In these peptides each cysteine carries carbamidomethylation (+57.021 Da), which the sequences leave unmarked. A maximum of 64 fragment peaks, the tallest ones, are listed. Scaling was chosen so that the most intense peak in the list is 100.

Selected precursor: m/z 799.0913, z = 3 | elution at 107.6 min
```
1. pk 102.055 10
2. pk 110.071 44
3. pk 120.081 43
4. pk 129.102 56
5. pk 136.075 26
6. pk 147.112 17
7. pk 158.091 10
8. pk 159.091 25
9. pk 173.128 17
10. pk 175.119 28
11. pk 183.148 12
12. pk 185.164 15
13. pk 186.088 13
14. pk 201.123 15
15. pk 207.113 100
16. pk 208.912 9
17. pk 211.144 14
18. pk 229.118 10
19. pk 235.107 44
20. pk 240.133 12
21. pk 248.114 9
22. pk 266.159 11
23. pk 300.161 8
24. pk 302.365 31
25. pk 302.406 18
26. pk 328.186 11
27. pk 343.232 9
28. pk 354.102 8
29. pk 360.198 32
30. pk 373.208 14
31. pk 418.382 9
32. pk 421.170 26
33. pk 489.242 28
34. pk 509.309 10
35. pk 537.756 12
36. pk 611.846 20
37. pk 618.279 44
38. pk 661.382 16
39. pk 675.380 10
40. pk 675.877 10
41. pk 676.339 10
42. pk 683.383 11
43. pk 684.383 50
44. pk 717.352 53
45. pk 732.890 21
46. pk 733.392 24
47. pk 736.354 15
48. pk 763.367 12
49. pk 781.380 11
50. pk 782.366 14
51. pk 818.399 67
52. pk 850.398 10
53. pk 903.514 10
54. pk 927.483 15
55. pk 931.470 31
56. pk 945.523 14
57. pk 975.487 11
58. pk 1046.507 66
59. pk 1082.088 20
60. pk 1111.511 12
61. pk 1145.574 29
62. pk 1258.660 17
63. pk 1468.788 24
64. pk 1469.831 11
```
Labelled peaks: [(175.12, "y1"), (360.20, "y3"), (489.24, "y4"), (618.28, "y5"), (717.35, "y6"), (818.40, "y7"), (931.47, "y8"), (1046.51, "y9"), (1145.57, "y10"), (1258.66, "y11"), (1468.79, "y13"), (235.11, "b2"), (421.17, "b4"), (675.38, "b12^2"), (732.89, "b13^2"), (158.09, "y1-17"), (207.11, "a2"), (173.13, "int. TV-28"), (183.15, "int. PL-28"), (186.09, "int. GQ"), (201.12, "int. TV"), (211.14, "int. PL"), (229.12, "int. DL"), (266.16, "int. HK"), (328.19, "int. LVD"), (102.06, "imm E"), (110.07, "imm H"), (120.08, "imm F"), (675.88, "b12^2 13C"), (733.39, "b13^2 13C")]
Top candidate: SFADLQHKPLLVDLTVEEGQR
How sure: secure
PTMs: none | Precursor error: -0.9 ppm | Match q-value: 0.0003 | Measured neutral mass: 2394.252 Da | Residues the ladder does not order: S1-F2, A3-D4, L5-K8, P9-L10, G19-Q20

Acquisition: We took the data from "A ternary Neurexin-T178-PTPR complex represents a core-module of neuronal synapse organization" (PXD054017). Organisms in this study: Mus musculus and Rattus norvegicus. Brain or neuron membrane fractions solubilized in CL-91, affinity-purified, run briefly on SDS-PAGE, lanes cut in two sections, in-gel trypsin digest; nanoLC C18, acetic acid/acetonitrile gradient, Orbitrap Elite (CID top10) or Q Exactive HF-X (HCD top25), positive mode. Sample details: material: brain membrane fraction; treatment: none (input membranes); method: Q Exactive HF-X, HCD top25. Enzymatic digestion was performed using trypsin. Dissociation method: HCD.